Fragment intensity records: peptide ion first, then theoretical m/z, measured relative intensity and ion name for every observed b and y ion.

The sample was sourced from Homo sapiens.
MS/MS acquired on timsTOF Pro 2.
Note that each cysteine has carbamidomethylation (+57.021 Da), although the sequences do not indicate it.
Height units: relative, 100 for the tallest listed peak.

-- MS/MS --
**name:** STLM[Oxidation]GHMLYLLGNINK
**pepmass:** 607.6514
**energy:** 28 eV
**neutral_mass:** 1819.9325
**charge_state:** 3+
|m/e|I(rel)|Annotation|
|---:|---:|---:|
|329.698|79|y6^2|
|374.240|21|y3|
|387.667|68|b7^2|
|444.209|26|b8^2|
|449.206|52|b4|
|488.283|49|y4|
|524.313|44|y9^2|
|545.304|100|y5|
|582.283|81|b10^2|
|658.363|36|y11^2|
|658.388|50|y6|
|686.874|57|y12^2|
|760.392|48|y13^2|
|771.472|52|y7|
|774.327|34|b7|
|816.934|50|y14^2|
|867.458|70|y15^2|
|887.411|23|b8|
|934.536|34|y8|
|1047.620|32|y9|
|1050.475|28|b9|
|1163.559|36|b10|

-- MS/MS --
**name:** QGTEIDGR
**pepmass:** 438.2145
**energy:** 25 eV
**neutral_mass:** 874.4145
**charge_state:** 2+
|m/e|I(rel)|Annotation|
|---:|---:|---:|
|347.167|72|y3|
|460.251|98|y4|
|589.294|100|y5|
|690.342|84|y6|
|747.363|85|y7|

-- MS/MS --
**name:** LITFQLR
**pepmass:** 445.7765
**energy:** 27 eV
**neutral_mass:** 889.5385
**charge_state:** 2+
|m/e|I(rel)|Annotation|
|---:|---:|---:|
|227.175|48|b2|
|416.262|44|y3|
|563.330|66|y4|
|664.378|100|y5|
|777.462|50|y6|

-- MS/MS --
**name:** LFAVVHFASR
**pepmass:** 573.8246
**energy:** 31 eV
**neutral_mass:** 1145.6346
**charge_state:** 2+
|m/e|I(rel)|Annotation|
|---:|---:|---:|
|261.160|49|b2|
|332.197|52|b3|
|431.265|32|b4|
|480.257|32|y4|
|617.315|100|y5|
|667.393|20|b6|
|716.384|69|y6|
|814.461|32|b7|
|815.452|54|y7|
|886.489|67|y8|
|1033.558|18|y9|

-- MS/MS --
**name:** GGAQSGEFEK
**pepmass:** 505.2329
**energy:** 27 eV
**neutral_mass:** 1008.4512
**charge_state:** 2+
|m/e|I(rel)|Annotation|
|---:|---:|---:|
|276.155|71|y2|
|552.266|48|y4|
|609.288|100|y5|
|696.320|100|y6|
|824.378|57|y7|
|863.353|77|b9|